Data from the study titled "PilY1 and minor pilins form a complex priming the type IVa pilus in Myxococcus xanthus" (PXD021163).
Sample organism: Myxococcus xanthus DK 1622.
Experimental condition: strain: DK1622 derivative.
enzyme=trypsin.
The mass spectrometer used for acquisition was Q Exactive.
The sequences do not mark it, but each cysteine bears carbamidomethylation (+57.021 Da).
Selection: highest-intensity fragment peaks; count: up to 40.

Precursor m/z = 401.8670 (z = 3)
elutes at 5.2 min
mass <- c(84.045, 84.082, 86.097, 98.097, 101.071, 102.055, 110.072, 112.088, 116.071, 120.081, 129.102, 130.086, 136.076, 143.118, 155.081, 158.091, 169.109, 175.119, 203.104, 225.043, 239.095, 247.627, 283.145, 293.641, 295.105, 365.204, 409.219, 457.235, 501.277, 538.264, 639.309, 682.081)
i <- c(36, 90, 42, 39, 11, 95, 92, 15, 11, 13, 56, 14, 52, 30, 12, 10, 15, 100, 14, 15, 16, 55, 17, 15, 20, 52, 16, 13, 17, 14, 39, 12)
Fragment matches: 175.119 = y1 +R | 409.219 = y3 +YA | 538.264 = y4 +E | 639.309 = y5 +T | 365.204 = b3 +RAH | 247.627 = b4(2+) +E | 283.145 = b5(2+) +A | 158.091 = y1-NH3 | 84.045 = imm. E-H2O | 102.055 = imm. E | 110.072 = imm. H | 112.088 = imm. R-NH3 | 136.076 = imm. Y
Rank 1: RAHEATEYAR
Conf.: very strong
Modifications: none | Elemental formula: C50H78N18O17 | Calculated mass: 1202.5792 Da | Precursor error: -0.1 ppm | Share of listed intensity explained: 57% | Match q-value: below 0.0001 | Source protein: Thioredoxin domain protein (MXAN_6602, Q1CY02) | Position in protein: 103-112 | Measured neutral mass: 1202.579 Da | Residues the ladder does not order: R1-H3, Y8-A9